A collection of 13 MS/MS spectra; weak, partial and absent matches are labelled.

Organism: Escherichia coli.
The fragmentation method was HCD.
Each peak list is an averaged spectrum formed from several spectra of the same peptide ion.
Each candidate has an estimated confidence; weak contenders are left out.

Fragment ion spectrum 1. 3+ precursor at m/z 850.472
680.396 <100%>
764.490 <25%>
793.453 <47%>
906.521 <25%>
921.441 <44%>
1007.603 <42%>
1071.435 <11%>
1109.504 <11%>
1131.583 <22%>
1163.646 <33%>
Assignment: QHNDAILEPLIAAGVTLL[+6.0201]PNTSGAK (confidence 90%)
Calculated monoisotopic mass: 2548.3956 Da
Stretches of unproven order: Q1-E8, P9-L10, I11-A13, G14-V15, L18-K25
Assigned peaks:
680.396 <100%> (?)
764.490 <25%> (?)
793.453 <47%> (y8)
906.521 <25%> (y9)
921.441 <44%> (b8)
1007.603 <42%> (y10)
1071.435 <11%> (?)
1109.504 <11%> (?)
1131.583 <22%> (b10)
1163.646 <33%> (y12)

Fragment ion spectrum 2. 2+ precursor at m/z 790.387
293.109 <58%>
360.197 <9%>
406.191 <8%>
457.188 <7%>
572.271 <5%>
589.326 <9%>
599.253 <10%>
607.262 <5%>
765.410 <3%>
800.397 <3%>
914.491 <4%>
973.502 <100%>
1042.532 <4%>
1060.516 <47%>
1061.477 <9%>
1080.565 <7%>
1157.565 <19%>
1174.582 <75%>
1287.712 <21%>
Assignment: EYINSPDMLAALDK (confidence 90%)
Calculated monoisotopic mass: 1578.7600 Da
Stretches of unproven order: E1-Y2, P6-K14
Assigned peaks:
293.109 <58%> (b2)
360.197 <9%> (?)
406.191 <8%> (b3)
457.188 <7%> (?)
572.271 <5%> (?)
589.326 <9%> (?)
599.253 <10%> (?)
607.262 <5%> (b5)
765.410 <3%> (?)
800.397 <3%> (?)
914.491 <4%> (?)
973.502 <100%> (y9)
1042.532 <4%> (y10-H2O)
1060.516 <47%> (y10)
1061.477 <9%> (?)
1080.565 <7%> (?)
1157.565 <19%> (y11-NH3)
1174.582 <75%> (y11)
1287.712 <21%> (?)

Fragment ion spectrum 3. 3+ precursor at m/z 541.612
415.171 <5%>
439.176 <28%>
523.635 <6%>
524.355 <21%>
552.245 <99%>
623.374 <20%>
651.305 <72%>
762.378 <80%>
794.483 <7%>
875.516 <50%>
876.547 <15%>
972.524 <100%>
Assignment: HN[+0.9840]GEIVPLDDIMLR (confidence 60%)
Assigned peaks:
415.171 <5%> (?)
439.176 <28%> (?)
523.635 <6%> (?)
524.355 <21%> (?)
552.245 <99%> (b5)
623.374 <20%> (?)
651.305 <72%> (b6)
762.378 <80%> (y6)
794.483 <7%> (?)
875.516 <50%> (?)
876.547 <15%> (?)
972.524 <100%> (y8)

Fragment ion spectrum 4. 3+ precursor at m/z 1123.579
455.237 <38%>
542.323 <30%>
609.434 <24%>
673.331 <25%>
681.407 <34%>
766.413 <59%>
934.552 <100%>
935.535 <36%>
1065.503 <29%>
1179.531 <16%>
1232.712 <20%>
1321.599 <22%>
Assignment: HHQTYVNNANAALESLPEFANLPVEEL[+6.0201]ITK (confidence 60%)
Assigned peaks:
455.237 <38%> (?)
542.323 <30%> (?)
609.434 <24%> (?)
673.331 <25%> (?)
681.407 <34%> (?)
766.413 <59%> (?)
934.552 <100%> (y8)
935.535 <36%> (?)
1065.503 <29%> (?)
1179.531 <16%> (b10)
1232.712 <20%> (y11)
1321.599 <22%> (b12)

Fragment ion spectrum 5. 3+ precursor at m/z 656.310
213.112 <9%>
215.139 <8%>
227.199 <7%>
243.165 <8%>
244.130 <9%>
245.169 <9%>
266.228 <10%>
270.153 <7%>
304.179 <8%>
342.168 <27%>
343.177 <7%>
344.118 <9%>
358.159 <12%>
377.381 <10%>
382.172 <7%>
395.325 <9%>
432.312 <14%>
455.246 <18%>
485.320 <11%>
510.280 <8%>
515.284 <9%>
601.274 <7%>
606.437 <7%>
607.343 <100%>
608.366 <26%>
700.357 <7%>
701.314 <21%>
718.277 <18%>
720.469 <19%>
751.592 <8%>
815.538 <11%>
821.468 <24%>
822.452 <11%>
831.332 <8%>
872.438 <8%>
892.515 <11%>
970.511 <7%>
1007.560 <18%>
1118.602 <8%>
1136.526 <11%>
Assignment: NGGDMGWLEDATIPDEL[+6.0201]K (confidence 90%)
Calculated monoisotopic mass: 1965.9085 Da
Stretches of unproven order: N1-D4, M5-W7, T12-I13, D15-E16, L17-K18
Assigned peaks:
213.112 <9%> (?)
215.139 <8%> (?)
227.199 <7%> (?)
243.165 <8%> (?)
244.130 <9%> (?)
245.169 <9%> (?)
266.228 <10%> (y2)
270.153 <7%> (?)
304.179 <8%> (y5++)
342.168 <27%> (?)
343.177 <7%> (?)
344.118 <9%> (b4)
358.159 <12%> (internal-LED)
377.381 <10%> (?)
382.172 <7%> (?)
395.325 <9%> (?)
432.312 <14%> (?)
455.246 <18%> (?)
485.320 <11%> (?)
510.280 <8%> (y4)
515.284 <9%> (?)
601.274 <7%> (?)
606.437 <7%> (?)
607.343 <100%> (y5)
608.366 <26%> (?)
700.357 <7%> (?)
701.314 <21%> (?)
718.277 <18%> (b7)
720.469 <19%> (?)
751.592 <8%> (?)
815.538 <11%> (?)
821.468 <24%> (y7)
822.452 <11%> (?)
831.332 <8%> (b8)
872.438 <8%> (?)
892.515 <11%> (y8)
970.511 <7%> (?)
1007.560 <18%> (y9)
1118.602 <8%> (y10-H2O)
1136.526 <11%> (?)

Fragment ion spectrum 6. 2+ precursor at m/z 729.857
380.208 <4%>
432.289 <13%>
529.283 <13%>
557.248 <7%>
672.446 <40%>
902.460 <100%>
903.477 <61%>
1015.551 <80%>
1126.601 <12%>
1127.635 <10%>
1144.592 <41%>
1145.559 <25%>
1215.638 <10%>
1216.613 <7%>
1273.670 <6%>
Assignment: AN[+0.9840]GAEIDDGAINGIK (confidence 90%)
Calculated monoisotopic mass: 1457.6998 Da
Stretches of unproven order: A1-G3, D7-K15
Assigned peaks:
380.208 <4%> (?)
432.289 <13%> (?)
529.283 <13%> (?)
557.248 <7%> (b6)
672.446 <40%> (?)
902.460 <100%> (y9)
903.477 <61%> (y9 isotope)
1015.551 <80%> (y10)
1126.601 <12%> (y11-H2O)
1127.635 <10%> (?)
1144.592 <41%> (y11)
1145.559 <25%> (?)
1215.638 <10%> (y12)
1216.613 <7%> (?)
1273.670 <6%> (?)

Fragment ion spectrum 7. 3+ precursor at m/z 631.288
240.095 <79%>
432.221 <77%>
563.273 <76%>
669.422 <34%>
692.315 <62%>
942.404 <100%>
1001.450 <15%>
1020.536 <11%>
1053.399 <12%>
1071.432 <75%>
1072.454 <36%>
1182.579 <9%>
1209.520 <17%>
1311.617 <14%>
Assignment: EQLALEHESYEMGEAR (confidence 90%)
Calculated monoisotopic mass: 1890.8418 Da
Stretches of unproven order: E1-H7, S9-Y10, G13-R16
Assigned peaks:
240.095 <79%> (b2-H2O)
432.221 <77%> (y4)
563.273 <76%> (y5)
669.422 <34%> (?)
692.315 <62%> (y6)
942.404 <100%> (y8)
1001.450 <15%> (?)
1020.536 <11%> (?)
1053.399 <12%> (y9-H2O)
1071.432 <75%> (y9)
1072.454 <36%> (?)
1182.579 <9%> (b10-H2O)
1209.520 <17%> (?)
1311.617 <14%> (b11-H2O)

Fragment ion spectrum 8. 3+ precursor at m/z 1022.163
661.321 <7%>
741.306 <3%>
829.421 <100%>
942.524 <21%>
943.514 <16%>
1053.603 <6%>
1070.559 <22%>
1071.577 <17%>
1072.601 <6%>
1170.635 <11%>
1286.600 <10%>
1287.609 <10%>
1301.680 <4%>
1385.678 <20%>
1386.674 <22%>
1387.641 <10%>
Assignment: LPSSFLPDEDQGVFMTMVQLPAGATQER (confidence 60%)
Assigned peaks:
661.321 <7%> (y6)
741.306 <3%> (?)
829.421 <100%> (y8)
942.524 <21%> (y9)
943.514 <16%> (y9 isotope)
1053.603 <6%> (?)
1070.559 <22%> (y10)
1071.577 <17%> (y10 isotope)
1072.601 <6%> (?)
1170.635 <11%> (?)
1286.600 <10%> (b12)
1287.609 <10%> (b12 isotope)
1301.680 <4%> (?)
1385.678 <20%> (b13)
1386.674 <22%> (b13 isotope)
1387.641 <10%> (?)

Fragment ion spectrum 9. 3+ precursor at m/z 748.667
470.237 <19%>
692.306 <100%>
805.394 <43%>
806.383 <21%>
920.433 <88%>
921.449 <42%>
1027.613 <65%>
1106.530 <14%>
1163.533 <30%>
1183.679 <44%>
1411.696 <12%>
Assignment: GDYPDDAVFTGSVDIMQGNSR (confidence 90%)
Calculated monoisotopic mass: 2242.9801 Da
Stretches of unproven order: G1-V8, F9-T10, S12-V13, M16-R21
Assigned peaks:
470.237 <19%> (?)
692.306 <100%> (y6)
805.394 <43%> (y7)
806.383 <21%> (?)
920.433 <88%> (y8)
921.449 <42%> (y8 isotope)
1027.613 <65%> (?)
1106.530 <14%> (y10)
1163.533 <30%> (y11)
1183.679 <44%> (?)
1411.696 <12%> (y13)

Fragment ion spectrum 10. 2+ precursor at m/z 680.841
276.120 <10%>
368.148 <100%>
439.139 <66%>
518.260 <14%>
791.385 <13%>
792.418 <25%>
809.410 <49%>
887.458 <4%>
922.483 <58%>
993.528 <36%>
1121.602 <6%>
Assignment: Q[-17.0265]QQALQYELEK (confidence 90%)
Calculated monoisotopic mass: 1359.6670 Da
Stretches of unproven order: Q1-Q2, Q6-K11
Assigned peaks:
276.120 <10%> (?)
368.148 <100%> (b3)
439.139 <66%> (?)
518.260 <14%> (?)
791.385 <13%> (y6-H2O)
792.418 <25%> (?)
809.410 <49%> (y6)
887.458 <4%> (?)
922.483 <58%> (y7)
993.528 <36%> (y8)
1121.602 <6%> (y9)

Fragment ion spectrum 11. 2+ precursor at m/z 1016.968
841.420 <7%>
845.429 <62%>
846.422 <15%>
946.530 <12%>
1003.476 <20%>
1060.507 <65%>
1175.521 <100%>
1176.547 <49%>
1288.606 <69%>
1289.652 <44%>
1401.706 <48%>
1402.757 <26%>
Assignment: DENSWLIDGGTPIDDVMR (confidence 90%)
Calculated monoisotopic mass: 2031.9208 Da
Stretches of unproven order: D1-W5, G10-T11, P12-R18
Assigned peaks:
841.420 <7%> (?)
845.429 <62%> (y7)
846.422 <15%> (y7 isotope)
946.530 <12%> (?)
1003.476 <20%> (y9)
1060.507 <65%> (y10)
1175.521 <100%> (y11)
1176.547 <49%> (?)
1288.606 <69%> (y12)
1289.652 <44%> (?)
1401.706 <48%> (y13)
1402.757 <26%> (?)

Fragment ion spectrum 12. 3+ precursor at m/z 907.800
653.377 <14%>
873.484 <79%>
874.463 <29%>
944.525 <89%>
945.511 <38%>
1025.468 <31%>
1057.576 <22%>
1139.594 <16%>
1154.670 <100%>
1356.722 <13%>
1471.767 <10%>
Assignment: AWDPQQGEILLNDSPIASLNEAALR (confidence 90%)
Calculated monoisotopic mass: 2720.3770 Da
Stretches of unproven order: A1-I9, L10-N12, D13-S14, S18-R25
Assigned peaks:
653.377 <14%> (?)
873.484 <79%> (y8)
874.463 <29%> (?)
944.525 <89%> (y9)
945.511 <38%> (?)
1025.468 <31%> (b9)
1057.576 <22%> (y10)
1139.594 <16%> (?)
1154.670 <100%> (y11)
1356.722 <13%> (y13)
1471.767 <10%> (?)

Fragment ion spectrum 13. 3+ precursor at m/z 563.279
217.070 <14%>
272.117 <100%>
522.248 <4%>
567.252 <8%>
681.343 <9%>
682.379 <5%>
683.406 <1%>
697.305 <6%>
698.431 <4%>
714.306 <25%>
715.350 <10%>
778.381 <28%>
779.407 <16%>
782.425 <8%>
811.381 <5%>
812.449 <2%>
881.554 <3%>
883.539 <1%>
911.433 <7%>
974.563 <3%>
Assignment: NDLSHFPVPFFDPR (confidence 90%)
Calculated monoisotopic mass: 1686.8154 Da
Stretches of unproven order: N1-H5, F10-R14
Assigned peaks:
217.070 <14%> (?)
272.117 <100%> (?)
522.248 <4%> (?)
567.252 <8%> (b5)
681.343 <9%> (y5)
682.379 <5%> (?)
683.406 <1%> (?)
697.305 <6%> (b6-NH3)
698.431 <4%> (?)
714.306 <25%> (b6)
715.350 <10%> (?)
778.381 <28%> (y6)
779.407 <16%> (?)
782.425 <8%> (?)
811.381 <5%> (b7)
812.449 <2%> (?)
881.554 <3%> (?)
883.539 <1%> (?)
911.433 <7%> (?)
974.563 <3%> (?)